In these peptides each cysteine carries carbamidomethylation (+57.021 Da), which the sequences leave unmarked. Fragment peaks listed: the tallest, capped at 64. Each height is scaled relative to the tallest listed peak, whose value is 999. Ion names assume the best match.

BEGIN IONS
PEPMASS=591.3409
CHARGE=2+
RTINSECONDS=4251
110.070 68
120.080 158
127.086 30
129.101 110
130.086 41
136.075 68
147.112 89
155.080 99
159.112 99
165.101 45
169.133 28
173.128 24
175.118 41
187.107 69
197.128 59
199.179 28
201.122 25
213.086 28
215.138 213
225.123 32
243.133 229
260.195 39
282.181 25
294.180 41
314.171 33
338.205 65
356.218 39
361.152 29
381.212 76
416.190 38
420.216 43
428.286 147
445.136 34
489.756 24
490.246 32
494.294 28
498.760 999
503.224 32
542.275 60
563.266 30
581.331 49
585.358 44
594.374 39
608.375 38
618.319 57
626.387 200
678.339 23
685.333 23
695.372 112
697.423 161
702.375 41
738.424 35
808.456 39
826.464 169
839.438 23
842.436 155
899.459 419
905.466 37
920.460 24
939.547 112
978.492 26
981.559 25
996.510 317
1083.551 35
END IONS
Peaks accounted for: 243.133 -> b2, 215.138 -> a2, 626.387 -> y6, 826.464 -> y8, 697.423 -> y7, 428.286 -> y4, 939.547 -> y9, 129.101 -> y1-18, 147.112 -> y1, 338.205 -> b3-18, 130.086 -> y1-17, 260.195 -> y2, 808.456 -> y8-18, 356.218 -> b3, 608.375 -> y6-18, 314.171 -> internal-LEA, 225.123 -> b2-18, 282.181 -> internal-PAL
Call: ELLEAPTPALK [very strong]
Formula: C54H92N12O17
Precursor mass error: -2.6 ppm
Intensity explained: 32%
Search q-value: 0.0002
Organism: Homo sapiens
Specificity: one end was not made by the enzyme
Order not shown by the fragments: E1-L2, P6-T7, P8-A9

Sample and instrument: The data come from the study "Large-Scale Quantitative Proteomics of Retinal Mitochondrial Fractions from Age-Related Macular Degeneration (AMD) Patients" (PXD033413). Source species: Homo sapiens. Experimental condition: material: retinal pigment epithelium, organelle-enriched fraction; clinical group: early AMD (Minnesota Grading System stage 2). Enzyme: trypsin. Instrument of acquisition: Orbitrap Fusion Lumos.